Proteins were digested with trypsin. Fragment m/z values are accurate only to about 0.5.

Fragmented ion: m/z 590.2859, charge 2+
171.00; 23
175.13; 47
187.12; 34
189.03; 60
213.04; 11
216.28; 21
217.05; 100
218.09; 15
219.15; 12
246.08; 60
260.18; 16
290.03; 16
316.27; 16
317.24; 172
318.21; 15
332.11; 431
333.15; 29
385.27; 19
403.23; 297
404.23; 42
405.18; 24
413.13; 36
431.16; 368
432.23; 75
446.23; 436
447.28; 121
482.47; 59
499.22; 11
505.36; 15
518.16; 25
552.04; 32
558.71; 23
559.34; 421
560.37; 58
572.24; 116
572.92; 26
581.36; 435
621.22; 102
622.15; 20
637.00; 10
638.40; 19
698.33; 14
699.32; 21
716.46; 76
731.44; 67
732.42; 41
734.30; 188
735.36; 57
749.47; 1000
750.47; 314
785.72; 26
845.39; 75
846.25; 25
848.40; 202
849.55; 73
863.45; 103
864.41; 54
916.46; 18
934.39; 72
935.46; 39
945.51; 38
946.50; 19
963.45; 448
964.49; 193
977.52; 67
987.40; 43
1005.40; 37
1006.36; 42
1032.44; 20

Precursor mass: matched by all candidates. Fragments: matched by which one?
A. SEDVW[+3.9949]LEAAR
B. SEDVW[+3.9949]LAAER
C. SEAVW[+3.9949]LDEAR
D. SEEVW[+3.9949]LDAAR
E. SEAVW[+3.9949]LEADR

Choice A (SEDVW[+3.9949]LEAAR). b and y ions matched to peaks: 17 for A, 13 for B, 8 for C, 11 for D and 7 for E.

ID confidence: 90%
Peaks accounted for: y1 175.13, y2 246.08, y3 317.24, y4 446.23, y5 559.34, y6 749.47, y7 848.40, y8 963.45, b2 217.05, b3 332.11, b4 431.16, b5 621.22, b6 734.30, b7 863.45, b8 934.39, b9 1005.40, y6-H2O 731.44, y8-H2O 945.51, b4-H2O 413.13, b7-H2O 845.39, b9-H2O 987.40, a2 189.03, a4 403.23, a9 977.52, precursor-H2O(2+) 581.36, b4 13C 432.23, y4 13C 447.28, y5 13C 560.37, b5 13C 622.15, b6 13C 735.36, y6 13C 750.47, b7-H2O 13C 846.25, y7 13C 849.55, b7 13C 864.41, b8 13C 935.46, y8 13C 964.49